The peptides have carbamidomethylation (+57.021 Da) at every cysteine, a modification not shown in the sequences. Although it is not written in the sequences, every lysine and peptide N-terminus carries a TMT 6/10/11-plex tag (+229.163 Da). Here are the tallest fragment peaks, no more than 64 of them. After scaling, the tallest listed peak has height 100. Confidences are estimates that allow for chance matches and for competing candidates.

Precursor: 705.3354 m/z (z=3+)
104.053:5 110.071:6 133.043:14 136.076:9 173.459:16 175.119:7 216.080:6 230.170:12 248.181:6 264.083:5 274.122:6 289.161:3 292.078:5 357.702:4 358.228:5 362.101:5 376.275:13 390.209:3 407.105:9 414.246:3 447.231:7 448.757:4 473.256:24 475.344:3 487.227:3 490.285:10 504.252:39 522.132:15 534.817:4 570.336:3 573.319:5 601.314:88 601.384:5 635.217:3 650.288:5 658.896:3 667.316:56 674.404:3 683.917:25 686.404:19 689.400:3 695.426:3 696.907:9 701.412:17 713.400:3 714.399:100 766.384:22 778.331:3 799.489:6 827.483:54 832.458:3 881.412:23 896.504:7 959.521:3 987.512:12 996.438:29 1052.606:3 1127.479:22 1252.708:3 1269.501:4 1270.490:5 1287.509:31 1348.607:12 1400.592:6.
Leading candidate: AGDQIICMDDVYGGTNR
ID confidence: 0.99
Alternatives: nothing close
Molecular formula: C84[13C]4H141N24[15N]O31S2 | Calculated mass: 2112.9771 Da | Precursor mass error: +3.4 ppm | From protein: Cystathionine gamma-lyase (CTH, P32929) | Taxon: Homo sapiens | Residues whose order the peaks leave open: A1-G2
Annotation: b(5) (714.399) | b(4) (601.314) | y(6) (667.316) | b(6) (827.483) | y(5) (504.252) | y(11) (1287.509) | y(9) (996.438) | b(3) (473.256) | y(8) (881.412) | y(10) (1127.479) | y(7) (766.384) | a(5) (686.404) | int. CMDD (522.132) | Imm-C(cam) (133.043) | intact tag (230.170) | b(7) (987.512) | b(10) (1348.607) | Imm-Y (136.076) | int. CMD (407.105) | y(4) (447.231) | y(1) (175.119) | int. IC (274.122) | a(6) (799.489) | y(12) (1400.592) | y(6)-NH3 (650.288) | int. MDD (362.101) | y(11)-NH3 (1270.490) | int. CM (292.078) | int. CM-CO (264.083) | Imm-M (104.053) | a(4) (573.319) | b(2) (358.228) | y(11)-H2O (1269.501) | y(5)-NH3 (487.227) | a(7) (959.521) | y(2) (289.161) | y(3) (390.209)

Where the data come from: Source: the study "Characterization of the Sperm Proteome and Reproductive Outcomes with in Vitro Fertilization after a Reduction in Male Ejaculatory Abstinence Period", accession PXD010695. The sample analysed here came from Homo sapiens. Sample conditions: material: sperm from semen; clinical group: normal. The sample was digested using trypsin. Note that the data were acquired on Orbitrap Fusion with HCD fragmentation.